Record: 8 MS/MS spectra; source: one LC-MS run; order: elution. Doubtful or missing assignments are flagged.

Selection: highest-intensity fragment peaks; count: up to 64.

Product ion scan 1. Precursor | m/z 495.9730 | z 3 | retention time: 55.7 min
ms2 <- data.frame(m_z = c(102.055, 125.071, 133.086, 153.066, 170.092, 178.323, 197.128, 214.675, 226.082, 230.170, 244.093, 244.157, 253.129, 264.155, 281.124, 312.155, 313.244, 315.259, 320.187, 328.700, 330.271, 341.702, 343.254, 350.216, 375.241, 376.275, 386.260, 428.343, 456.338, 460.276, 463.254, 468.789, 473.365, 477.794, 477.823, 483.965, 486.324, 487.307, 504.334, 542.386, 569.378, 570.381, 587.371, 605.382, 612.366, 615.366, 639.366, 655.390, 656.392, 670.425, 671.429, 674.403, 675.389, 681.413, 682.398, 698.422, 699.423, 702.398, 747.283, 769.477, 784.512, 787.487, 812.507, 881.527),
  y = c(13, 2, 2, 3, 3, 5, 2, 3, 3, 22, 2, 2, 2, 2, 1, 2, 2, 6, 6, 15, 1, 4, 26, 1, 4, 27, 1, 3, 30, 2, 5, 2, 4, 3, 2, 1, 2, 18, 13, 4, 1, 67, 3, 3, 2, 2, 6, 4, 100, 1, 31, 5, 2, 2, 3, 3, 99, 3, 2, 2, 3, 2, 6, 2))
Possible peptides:
#1 [TMT6plex]-LINELS[Dehydrated]TQK[TMT6plex], probability 85%
#2 another sequence or form, probability 15%
Identified fragments: 656.392 y4-H2O | 699.423 b4 | 570.381 b3 | 671.429 a4 | 456.338 b2 | 376.275 y1 | 343.254 b1 | 230.170 cleaved tag | 487.307 y2-NH3 | 328.700 y4-H2O²⁺ | 102.055 imm(E) | 504.334 y2 | 315.259 a1 | 812.507 b5 | 674.403 y4 | 542.386 a3 | 428.343 a2 | 682.398 b4-NH3 | 587.371 y3-H2O | 226.082 NE-H2O internal | 605.382 y3 | 784.512 a5 | 681.413 b4-H2O | 787.487 y5 | 244.157 y2-NH3²⁺ | 486.324 y2-H2O | 244.093 NE internal | 881.527 b6 | 769.477 y5-H2O | 312.155 ELS[Dehydrated] internal

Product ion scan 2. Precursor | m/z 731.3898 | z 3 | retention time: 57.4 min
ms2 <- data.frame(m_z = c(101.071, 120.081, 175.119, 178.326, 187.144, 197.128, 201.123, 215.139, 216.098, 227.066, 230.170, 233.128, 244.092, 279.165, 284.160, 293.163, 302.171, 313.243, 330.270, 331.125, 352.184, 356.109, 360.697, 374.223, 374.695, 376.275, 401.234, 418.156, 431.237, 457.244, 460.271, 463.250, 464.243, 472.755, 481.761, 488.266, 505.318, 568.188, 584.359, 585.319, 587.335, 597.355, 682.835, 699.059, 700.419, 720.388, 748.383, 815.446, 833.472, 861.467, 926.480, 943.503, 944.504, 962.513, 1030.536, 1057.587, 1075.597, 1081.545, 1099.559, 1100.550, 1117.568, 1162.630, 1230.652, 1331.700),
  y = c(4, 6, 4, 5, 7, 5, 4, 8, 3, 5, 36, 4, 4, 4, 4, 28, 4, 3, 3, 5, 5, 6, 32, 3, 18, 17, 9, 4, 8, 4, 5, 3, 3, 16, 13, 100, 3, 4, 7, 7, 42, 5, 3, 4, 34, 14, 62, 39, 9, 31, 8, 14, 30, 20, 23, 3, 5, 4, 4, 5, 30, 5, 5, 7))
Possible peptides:
#1 [TMT6plex]-SGNPYITLSSQDINN[Ammonia-loss]K[TMT6plex], probability 35%
#2 [TMT6plex]-SGNPYITLSSQDIN[Ammonia-loss]NK[TMT6plex], probability 35%
#3 another sequence or form, probability 30%
Localization is not certain.
Identified fragments, assuming the first: 488.266 b3 | 748.383 b5 | 587.335 y3 | 815.446 y5 | 230.170 cleaved tag | 700.419 y4 | 861.467 b6 | 944.504 b7-H2O | 1117.568 y8 | 1030.536 y7 | 962.513 b7 | 376.275 y1 | 943.503 y6 | 720.388 a5 | 833.472 a6 | 215.139 IT internal | 926.480 y6-NH3 | 585.319 b4 | 1331.700 y10 | 187.144 IT-CO internal | 197.128 IT-H2O internal | 1230.652 y9 | 1075.597 b8 | 460.271 a3 | 1100.550 y8-NH3 | 331.125 SQD internal | 1162.630 b9 | 201.123 LS internal | 244.092 QD internal | 101.071 imm(Q) | 284.160 TLS-H2O internal | 418.156 SSQD internal | 1099.559 y8-H2O | 302.171 TLS internal | 463.250 y6-H2O²⁺ | 216.098 SQ internal | 1057.587 b8-H2O | 374.223 b2

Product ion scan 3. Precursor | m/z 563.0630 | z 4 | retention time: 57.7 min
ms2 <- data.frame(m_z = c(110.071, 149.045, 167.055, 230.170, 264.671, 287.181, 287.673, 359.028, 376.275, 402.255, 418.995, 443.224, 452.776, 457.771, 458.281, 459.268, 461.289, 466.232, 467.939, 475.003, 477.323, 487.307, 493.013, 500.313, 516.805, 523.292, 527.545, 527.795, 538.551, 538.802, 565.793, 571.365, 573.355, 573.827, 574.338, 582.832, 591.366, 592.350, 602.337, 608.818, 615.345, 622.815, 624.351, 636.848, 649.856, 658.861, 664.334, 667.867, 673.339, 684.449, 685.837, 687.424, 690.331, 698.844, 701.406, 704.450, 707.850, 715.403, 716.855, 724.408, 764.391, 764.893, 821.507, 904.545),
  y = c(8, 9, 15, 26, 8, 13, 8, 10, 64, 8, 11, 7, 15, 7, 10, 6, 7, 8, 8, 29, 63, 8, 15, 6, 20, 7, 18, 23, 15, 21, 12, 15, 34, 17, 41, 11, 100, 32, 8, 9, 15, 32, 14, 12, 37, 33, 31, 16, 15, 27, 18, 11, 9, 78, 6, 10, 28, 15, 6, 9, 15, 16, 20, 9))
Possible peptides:
#1 [TMT6plex]-VQ[Deamidated]LLHTQNT[Phospho]SLINTK[TMT6plex], probability 60%
#2 another sequence or form, probability 40%
Identified fragments: 591.366 y3 | 376.275 y1 | 477.323 y2 | 574.338 y3-NH3 | 573.355 y3-H2O | 707.850 b10-H2O²⁺ | 684.449 b4 | 230.170 cleaved tag | 516.805 b7-H2O²⁺ | 821.507 b5 | 573.827 b8-H2O²⁺ | 667.867 b10-H3PO4²⁺ | 764.893 b11-H2O²⁺ iso1 | 764.391 b11-H2O²⁺ | 452.776 b6-H2O²⁺ | 571.365 b3 | 673.339 b9²⁺ | 624.351 b9-H3PO4²⁺ | 287.181 y3-H2O²⁺ | 582.832 b8²⁺ | 687.424 y4-NH3 | 704.450 y4 | 458.281 b2 | 904.545 b6-H2O | 724.408 b11-H3PO4²⁺ | 110.071 imm(H) | 402.255 b5-H2O²⁺ | 287.673 y3-NH3²⁺ | 716.855 b10²⁺

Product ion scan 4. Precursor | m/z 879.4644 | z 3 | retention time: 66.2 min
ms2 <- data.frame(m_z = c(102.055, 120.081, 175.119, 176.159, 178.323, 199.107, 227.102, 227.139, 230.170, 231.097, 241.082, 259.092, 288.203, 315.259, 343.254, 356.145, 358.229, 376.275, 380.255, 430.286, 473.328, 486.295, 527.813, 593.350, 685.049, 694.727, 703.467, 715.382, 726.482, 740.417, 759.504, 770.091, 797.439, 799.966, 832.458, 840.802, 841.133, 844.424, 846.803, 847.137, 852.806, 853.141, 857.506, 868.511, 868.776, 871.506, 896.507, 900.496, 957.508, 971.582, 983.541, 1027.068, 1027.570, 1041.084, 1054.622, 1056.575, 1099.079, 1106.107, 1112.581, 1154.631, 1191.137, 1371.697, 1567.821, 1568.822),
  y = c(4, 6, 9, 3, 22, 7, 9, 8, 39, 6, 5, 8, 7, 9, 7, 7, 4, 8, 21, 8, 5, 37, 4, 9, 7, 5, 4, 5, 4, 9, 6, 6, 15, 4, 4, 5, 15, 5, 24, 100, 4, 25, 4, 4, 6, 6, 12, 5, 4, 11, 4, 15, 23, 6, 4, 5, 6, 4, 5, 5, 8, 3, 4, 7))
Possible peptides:
#1 [TMT6plex]-LSYFGVSETTGLT[Phospho]PDQVK[TMT6plex]R, probability 99%
Identified fragments: 230.170 cleaved tag | 486.295 y6²⁺ | 846.803 precursor-H3PO4³⁺ | 380.255 y4²⁺ | 797.439 b5 | 896.507 b6 | 971.582 y6 | 593.350 b3 | 740.417 b4 | 175.119 y1 | 315.259 a1 | 430.286 b2 | 343.254 b1 | 1568.822 b13-H3PO4 iso1 | 120.081 imm(F) | 759.504 y4 | 1112.581 b8 | 1567.821 b13-H3PO4 | 1054.622 y7-H3PO4 | 857.506 y5-NH3 | 983.541 b7 | 527.813 y7-H3PO4²⁺ | 102.055 imm(E) | 868.511 a6 | 1371.697 b11

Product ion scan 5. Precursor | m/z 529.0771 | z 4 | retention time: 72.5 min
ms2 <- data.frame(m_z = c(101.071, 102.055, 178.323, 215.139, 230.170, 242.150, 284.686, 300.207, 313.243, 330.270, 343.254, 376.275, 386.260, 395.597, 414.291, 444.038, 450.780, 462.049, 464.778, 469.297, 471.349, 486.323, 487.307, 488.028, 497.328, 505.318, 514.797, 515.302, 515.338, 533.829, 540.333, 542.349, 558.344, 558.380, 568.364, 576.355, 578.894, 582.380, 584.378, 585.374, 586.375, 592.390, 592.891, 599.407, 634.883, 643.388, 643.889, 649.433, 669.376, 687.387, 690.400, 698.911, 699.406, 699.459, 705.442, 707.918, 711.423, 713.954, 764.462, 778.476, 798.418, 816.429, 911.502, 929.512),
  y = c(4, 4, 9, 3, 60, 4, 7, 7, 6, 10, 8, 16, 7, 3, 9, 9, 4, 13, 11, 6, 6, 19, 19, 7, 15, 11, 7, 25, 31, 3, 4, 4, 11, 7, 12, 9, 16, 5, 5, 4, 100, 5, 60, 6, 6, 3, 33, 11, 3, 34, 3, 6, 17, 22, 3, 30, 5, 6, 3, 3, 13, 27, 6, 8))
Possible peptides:
#1 [TMT6plex]-LATALQK[TMT6plex]LEEAE[Dehydrated]K[TMT6plex], probability 85%
#2 [TMT6plex]-LATALQK[TMT6plex]LEE[Dehydrated]AEK[TMT6plex], probability 5%
Localization is not certain.
Identified fragments, assuming the first: 586.375 b4 | 592.891 b7²⁺ | 230.170 cleaved tag | 687.387 y4 | 643.889 y7²⁺ | 515.338 b3 | 707.918 y8²⁺ | 816.429 y5 | 699.459 b5 | 486.323 QK[TMT6plex] internal | 487.307 y2 | 699.406 y8-NH3²⁺ | 376.275 y1 | 497.328 b3-H2O | 798.418 y5-H2O | 568.364 b4-H2O | 649.433 b8²⁺ | 558.344 y3 | 414.291 b2 | 343.254 b1 | 929.512 y6 | 558.380 a4 | 599.407 LQK[TMT6plex] internal | 713.954 b9²⁺ | 698.911 y8-H2O²⁺ | 469.297 y2-H2O | 634.883 y7-H2O²⁺ | 911.502 y6-H2O | 471.349 K[TMT6plex]L internal | 584.378 b7-NH3²⁺ | 242.150 LQ internal | 101.071 imm(Q) | 102.055 imm(E) | 540.333 y3-H2O | 764.462 y9²⁺ | 669.376 y4-H2O | 705.442 b9-NH3²⁺ | 778.476 b10²⁺

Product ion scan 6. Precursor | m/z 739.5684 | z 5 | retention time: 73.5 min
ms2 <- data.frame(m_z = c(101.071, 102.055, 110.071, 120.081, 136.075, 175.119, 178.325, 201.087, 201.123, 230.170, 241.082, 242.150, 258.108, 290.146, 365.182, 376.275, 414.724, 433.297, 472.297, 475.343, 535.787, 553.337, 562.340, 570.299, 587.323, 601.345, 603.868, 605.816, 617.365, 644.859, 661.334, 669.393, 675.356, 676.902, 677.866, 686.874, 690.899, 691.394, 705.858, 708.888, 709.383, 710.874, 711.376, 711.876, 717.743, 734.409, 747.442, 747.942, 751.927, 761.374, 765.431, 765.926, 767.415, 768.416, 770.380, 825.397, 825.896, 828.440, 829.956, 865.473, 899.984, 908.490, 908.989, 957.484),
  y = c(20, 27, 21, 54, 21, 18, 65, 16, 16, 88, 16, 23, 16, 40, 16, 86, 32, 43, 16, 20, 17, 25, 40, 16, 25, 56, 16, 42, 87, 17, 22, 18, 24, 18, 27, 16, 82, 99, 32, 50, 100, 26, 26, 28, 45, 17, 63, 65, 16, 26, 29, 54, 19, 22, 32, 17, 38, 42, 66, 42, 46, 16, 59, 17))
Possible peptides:
#1 [TMT6plex]-Q[Deamidated]IEQEK[TMT6plex]SELQAALEEAEAS[Phospho]LEHEEGK[TMT6plex], probability 90%
Identified fragments: 230.170 cleaved tag | 376.275 y1 | 601.345 b3 | 433.297 y2 | 828.440 y5 | 605.816 y9-H3PO4²⁺ | 562.340 y3 | 705.858 y11-H3PO4²⁺ | 414.724 y5²⁺ | 770.380 y12-H3PO4²⁺ | 102.055 imm(E) | 110.071 imm(H) | 101.071 imm(Q) | 957.484 y6 | 535.787 y7²⁺ | 570.299 y8-H3PO4²⁺ | 472.297 b2

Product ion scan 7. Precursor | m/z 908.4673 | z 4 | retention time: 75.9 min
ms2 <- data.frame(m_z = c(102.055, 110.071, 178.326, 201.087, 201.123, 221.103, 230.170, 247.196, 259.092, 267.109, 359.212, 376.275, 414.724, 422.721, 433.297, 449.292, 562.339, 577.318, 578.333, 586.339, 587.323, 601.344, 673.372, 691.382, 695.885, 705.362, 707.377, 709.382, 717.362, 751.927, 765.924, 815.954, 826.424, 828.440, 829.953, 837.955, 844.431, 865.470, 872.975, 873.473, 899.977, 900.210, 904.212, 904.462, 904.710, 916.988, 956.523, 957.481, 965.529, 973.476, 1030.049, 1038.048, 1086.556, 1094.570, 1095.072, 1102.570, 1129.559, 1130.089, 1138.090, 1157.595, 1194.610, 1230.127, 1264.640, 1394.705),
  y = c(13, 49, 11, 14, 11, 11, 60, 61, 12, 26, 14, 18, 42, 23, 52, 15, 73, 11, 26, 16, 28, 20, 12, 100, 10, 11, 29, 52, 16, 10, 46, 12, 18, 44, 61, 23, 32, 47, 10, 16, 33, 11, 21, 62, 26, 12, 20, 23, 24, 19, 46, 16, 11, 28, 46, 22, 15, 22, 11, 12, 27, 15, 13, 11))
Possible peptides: unassigned

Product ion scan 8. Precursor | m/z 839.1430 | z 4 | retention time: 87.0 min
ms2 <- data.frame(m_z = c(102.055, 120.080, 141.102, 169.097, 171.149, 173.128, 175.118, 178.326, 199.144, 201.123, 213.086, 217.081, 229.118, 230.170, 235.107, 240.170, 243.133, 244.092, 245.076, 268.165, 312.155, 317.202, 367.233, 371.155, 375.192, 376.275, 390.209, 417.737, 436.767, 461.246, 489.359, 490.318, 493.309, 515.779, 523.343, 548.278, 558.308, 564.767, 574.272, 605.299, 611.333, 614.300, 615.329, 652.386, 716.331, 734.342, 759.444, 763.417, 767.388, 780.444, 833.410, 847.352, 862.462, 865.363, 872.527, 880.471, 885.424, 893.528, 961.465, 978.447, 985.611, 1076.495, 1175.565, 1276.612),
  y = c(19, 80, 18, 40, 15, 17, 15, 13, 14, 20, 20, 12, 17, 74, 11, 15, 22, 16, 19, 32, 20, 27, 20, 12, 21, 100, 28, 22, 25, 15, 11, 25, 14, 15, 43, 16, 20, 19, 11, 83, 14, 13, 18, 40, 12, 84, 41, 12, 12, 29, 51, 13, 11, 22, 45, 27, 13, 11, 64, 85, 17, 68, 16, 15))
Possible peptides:
#1 [TMT6plex]-SPS[Phospho]QS[Phospho]SLPAVVVETFSATVN[Deamidated]GAVEGSAGTGR isolated at M+1, probability 90%
Identified fragments: 978.447 b7-H3PO4 | 734.342 y8 | 605.299 y7 | 120.080 imm(F) | 230.170 cleaved tag | 1076.495 y12 | 961.465 y11 | 833.410 y9 | 268.165 PAV internal | 390.209 y4 | 317.202 b1 | 865.363 b6-H3PO4 | 367.233 PAVV internal | 102.055 imm(E) | 548.278 y6 | 1175.565 y13 | 244.092 N[Deamidated]GA internal | 1276.612 y14 | 175.118 y1 | 461.246 y5 | 611.333 b4-H3PO4 | 716.331 y8-H2O

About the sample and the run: The biological source of the sample is Mus musculus. The sample: strain: C57BL/6J; material: quadriceps muscle; extract: TiO2 phosphopeptide enrichment (acetyl-lysine flow-through); sex: female; mixed groups: young, aged, aged + Corylin, pooled reference. Digested with trypsin. The peptides were measured on Orbitrap Fusion Lumos.